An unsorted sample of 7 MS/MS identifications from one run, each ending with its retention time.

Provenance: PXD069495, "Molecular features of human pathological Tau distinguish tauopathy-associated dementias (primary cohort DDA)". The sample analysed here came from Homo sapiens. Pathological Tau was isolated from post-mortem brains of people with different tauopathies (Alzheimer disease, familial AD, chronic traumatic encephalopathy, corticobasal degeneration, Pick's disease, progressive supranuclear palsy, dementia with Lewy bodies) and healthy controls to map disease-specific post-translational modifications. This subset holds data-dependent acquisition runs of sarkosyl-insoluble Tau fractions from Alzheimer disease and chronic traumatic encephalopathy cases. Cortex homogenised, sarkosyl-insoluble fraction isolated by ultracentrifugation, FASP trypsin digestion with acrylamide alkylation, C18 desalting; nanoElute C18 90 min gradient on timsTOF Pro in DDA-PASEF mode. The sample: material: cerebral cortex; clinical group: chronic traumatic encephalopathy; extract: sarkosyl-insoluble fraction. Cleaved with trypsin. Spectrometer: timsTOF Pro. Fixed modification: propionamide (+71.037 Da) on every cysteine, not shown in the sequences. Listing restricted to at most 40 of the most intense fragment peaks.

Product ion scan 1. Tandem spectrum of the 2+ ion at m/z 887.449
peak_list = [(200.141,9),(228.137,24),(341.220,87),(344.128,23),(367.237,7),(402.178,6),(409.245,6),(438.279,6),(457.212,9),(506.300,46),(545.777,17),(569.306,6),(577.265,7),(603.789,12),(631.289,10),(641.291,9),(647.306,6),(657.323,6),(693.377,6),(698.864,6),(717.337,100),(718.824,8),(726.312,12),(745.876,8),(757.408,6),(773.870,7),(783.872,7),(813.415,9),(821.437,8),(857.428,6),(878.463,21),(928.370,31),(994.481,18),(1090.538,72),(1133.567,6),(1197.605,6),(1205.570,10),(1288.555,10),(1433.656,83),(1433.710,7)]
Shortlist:
1) NLIPMDPN(+0.98)GLSDPYVK, 98%
Ions assigned:
409.245 → y3
506.300 → y4
821.437 → y7
878.463 → y8
1090.538 → y10
545.777 → y10^2
1205.570 → y11
1433.656 → y13
717.337 → y13^2
773.870 → y14^2
228.137 → b2
341.220 → b3
438.279 → b4
569.306 → b5
200.141 → a2
344.128 → PMD internal
457.212 → IPMD internal
tR = 78.6 min

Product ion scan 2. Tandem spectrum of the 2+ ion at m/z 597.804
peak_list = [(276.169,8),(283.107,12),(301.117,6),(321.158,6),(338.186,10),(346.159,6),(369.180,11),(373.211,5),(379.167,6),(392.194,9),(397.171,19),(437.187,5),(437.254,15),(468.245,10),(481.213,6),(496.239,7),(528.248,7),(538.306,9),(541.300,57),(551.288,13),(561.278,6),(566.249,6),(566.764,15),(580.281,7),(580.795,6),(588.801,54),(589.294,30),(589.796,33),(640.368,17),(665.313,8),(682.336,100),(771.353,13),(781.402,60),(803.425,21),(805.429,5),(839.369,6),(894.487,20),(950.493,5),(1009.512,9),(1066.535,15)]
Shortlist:
1) QGDLVMNVYR, 99%
Ions assigned:
338.186 → y2
437.254 → y3
551.288 → y4
682.336 → y5
781.402 → y6
894.487 → y7
1009.512 → y8
1066.535 → y9
301.117 → b3
321.158 → y2-NH3
665.313 → y5-NH3
283.107 → b3-H2O
397.171 → b4-NH3
496.239 → b5-NH3
588.801 → p-H2O^2
589.294 → p-NH3^2
589.796 → p-NH3^2 isotope
tR = 47.3 min

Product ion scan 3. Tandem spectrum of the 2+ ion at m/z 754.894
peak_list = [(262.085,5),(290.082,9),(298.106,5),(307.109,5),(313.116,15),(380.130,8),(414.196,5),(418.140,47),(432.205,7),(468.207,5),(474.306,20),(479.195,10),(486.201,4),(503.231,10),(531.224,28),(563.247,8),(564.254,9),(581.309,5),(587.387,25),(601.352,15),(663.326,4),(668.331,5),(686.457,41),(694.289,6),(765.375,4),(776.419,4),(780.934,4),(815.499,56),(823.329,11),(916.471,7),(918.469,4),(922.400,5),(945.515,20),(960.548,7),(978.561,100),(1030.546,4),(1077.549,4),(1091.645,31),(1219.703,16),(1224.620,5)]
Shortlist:
1) DCQIYEVLSVIR, 99%
Ions assigned:
474.306 → y4
587.387 → y5
686.457 → y6
815.499 → y7
978.561 → y8
1091.645 → y9
1219.703 → y10
290.082 → b2
418.140 → b3
531.224 → b4
694.289 → b5
823.329 → b6
922.400 → b7
960.548 → y8-H2O
601.352 → y10-H2O^2
262.085 → a2
503.231 → a4
tR = 91.3 min

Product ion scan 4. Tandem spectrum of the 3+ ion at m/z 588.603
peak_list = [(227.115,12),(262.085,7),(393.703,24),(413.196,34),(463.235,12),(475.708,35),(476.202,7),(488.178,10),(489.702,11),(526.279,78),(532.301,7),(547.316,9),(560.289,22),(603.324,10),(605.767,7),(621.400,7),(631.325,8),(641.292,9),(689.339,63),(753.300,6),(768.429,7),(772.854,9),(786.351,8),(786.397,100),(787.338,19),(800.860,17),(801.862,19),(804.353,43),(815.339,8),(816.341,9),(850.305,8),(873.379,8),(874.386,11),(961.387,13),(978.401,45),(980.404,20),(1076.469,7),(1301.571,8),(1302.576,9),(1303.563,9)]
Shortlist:
1) YGNKPEDCPYLWAH, 99%
Ions assigned:
227.115 → y2
413.196 → y3
526.279 → y4
689.339 → y5
786.397 → y6
393.703 → y6^2
1301.571 → y10
800.860 → y13^2
463.235 → b4
560.289 → b5
804.353 → b7
978.401 → b8
489.702 → b8^2
786.351 → b7-H2O
787.338 → b7-NH3
961.387 → b8-NH3
631.325 → PYLWA internal
1302.576 → y10 isotope
tR = 47.1 min

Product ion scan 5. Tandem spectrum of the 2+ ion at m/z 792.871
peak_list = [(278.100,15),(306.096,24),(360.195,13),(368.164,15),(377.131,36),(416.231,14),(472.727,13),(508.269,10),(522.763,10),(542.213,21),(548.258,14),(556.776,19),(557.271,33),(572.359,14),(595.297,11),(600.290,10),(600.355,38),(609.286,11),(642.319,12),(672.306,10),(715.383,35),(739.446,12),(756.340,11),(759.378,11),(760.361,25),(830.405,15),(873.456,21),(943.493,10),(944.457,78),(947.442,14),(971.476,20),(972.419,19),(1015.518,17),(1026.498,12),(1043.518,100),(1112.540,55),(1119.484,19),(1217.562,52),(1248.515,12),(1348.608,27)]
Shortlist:
1) KICALDDNVCMAF, 99%
Ions assigned:
368.164 → y3
542.213 → y4
416.231 → b3
600.355 → b5
715.383 → b6
830.405 → b7
944.457 → b8
472.727 → b8^2
1043.518 → b9
1217.562 → b10
609.286 → b10^2
1348.608 → b11
1026.498 → b9-NH3
600.290 → b10-H2O^2
572.359 → a5
1015.518 → a9
278.100 → CM-CO internal
306.096 → CM internal
377.131 → CMA internal
tR = 70.9 min

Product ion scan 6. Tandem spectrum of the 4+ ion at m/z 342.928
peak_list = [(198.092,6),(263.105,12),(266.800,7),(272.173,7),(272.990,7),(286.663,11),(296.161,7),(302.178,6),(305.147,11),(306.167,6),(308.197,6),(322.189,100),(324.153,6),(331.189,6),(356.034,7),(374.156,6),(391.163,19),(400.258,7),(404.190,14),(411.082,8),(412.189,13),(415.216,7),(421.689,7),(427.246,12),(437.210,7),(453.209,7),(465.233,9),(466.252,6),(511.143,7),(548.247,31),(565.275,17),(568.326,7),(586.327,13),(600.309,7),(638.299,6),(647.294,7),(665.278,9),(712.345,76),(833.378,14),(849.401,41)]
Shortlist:
1) LTPAHHFQDFR, 99%
Ions assigned:
322.189 → y2
437.210 → y3
565.275 → y4
712.345 → y5
849.401 → y6
548.247 → y4-NH3
263.105 → DF internal
391.163 → FQD internal
tR = 24.9 min

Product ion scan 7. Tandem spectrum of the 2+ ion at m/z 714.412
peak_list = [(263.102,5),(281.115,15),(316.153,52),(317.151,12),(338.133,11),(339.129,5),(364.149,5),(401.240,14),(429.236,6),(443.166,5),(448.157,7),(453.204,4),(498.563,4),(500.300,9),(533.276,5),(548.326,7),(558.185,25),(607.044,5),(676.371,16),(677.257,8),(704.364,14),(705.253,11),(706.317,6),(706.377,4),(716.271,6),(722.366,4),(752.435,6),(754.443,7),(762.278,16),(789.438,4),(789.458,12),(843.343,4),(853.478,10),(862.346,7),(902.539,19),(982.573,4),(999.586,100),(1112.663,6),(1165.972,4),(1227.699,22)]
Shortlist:
1) SIDLPLLEWLTK, 99%
Ions assigned:
676.371 → y5
789.458 → y6
902.539 → y7
999.586 → y8
500.300 → y8^2
1112.663 → y9
1227.699 → y10
316.153 → b3
429.236 → b4
982.573 → y8-NH3
548.326 → y9-NH3^2
401.240 → a4
752.435 → PLLEWL internal
tR = 102.9 min